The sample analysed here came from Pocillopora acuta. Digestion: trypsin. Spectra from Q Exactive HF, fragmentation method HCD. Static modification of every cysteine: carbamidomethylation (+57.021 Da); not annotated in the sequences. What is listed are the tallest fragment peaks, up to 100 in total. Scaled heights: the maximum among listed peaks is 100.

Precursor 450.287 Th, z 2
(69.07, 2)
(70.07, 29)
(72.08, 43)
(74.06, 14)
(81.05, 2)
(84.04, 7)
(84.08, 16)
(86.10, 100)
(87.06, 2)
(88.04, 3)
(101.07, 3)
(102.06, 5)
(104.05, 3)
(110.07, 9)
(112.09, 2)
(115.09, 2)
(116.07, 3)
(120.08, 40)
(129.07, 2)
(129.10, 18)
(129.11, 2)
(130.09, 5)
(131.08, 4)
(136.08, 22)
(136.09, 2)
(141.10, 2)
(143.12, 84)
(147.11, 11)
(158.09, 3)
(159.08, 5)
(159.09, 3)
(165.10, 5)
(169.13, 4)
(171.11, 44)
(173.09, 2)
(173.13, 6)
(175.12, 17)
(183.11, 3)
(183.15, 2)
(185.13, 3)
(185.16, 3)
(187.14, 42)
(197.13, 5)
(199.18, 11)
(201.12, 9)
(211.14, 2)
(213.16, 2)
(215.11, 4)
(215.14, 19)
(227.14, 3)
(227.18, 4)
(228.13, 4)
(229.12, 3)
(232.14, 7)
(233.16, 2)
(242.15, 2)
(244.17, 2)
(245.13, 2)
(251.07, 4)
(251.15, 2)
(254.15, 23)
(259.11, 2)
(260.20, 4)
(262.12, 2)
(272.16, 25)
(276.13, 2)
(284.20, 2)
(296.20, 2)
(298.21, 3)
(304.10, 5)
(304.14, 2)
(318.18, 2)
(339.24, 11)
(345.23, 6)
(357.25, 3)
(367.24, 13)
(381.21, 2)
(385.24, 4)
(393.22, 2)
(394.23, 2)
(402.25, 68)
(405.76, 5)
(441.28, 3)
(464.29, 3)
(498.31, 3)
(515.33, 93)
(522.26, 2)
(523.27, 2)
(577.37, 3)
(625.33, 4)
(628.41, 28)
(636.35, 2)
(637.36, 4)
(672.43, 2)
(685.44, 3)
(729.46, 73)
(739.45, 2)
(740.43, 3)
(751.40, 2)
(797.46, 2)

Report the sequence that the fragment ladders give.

The precursor at m/z 450.287, charge 2+, has a neutral mass of 898.559 Da.

y series, C-terminal end first, starting from the mass of water plus a proton (19.018):
y1 175.12: +156.10 = R
y2 232.14: +57.02 = G
y3 345.23: +113.09 = L/I
y4 402.25: +57.02 = G
y5 515.33: +113.08 = L/I
y6 628.41: +113.08 = L/I
y7 729.46: +101.05 = T
Intact peptide (MH+) less the final y ion: 170.11 = perhaps A + V, or G + L/I (order unknown)

The b ladder begins at 1.007 (a proton) and is read from the N-terminus:
b2 171.11: +170.10 = perhaps A + V, or G + L/I (order unknown)
b3 272.16: +101.05 = T
b4 385.24: +113.08 = L/I

The steps fix <170.10>TLLGLGR, where a mass stands for residues that they leave open. Mass does not tell L from I, so L stands for either.

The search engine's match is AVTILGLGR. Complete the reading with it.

170.10: AV, 170.106 by calculation
The whole peptide comes to 898.560 Da, against 898.559 measured.

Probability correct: 99%
Peaks accounted for: y1+ at 175.12; y2+ at 232.14; y3+ at 345.23; y4+ at 402.25; y5+ at 515.33; y6+ at 628.41; y7+ at 729.46; b2+ at 171.11; b3+ at 272.16; b4+ at 385.24; y1-NH3+ at 158.09; y2-NH3+ at 215.11; y5-NH3+ at 498.31; y8-H2O++ at 405.76; b3-H2O+ at 254.15; b4-H2O+ at 367.24; a2+ at 143.12; a3+ at 244.17; a4+ at 357.25; precursor-H2O++ at 441.28; internal VT-CO at 173.13; internal VT-H2O at 183.11; internal TI-CO at 187.14; internal TI-H2O at 197.13; internal IL-CO at 199.18; internal VT at 201.12; internal TI at 215.14; internal IL at 227.18; internal GLG at 228.13; internal ILG at 284.20; imm. V at 72.08; imm. T at 74.06; imm. L/I at 86.10; imm. R-NH3 at 112.09; imm. R at 129.11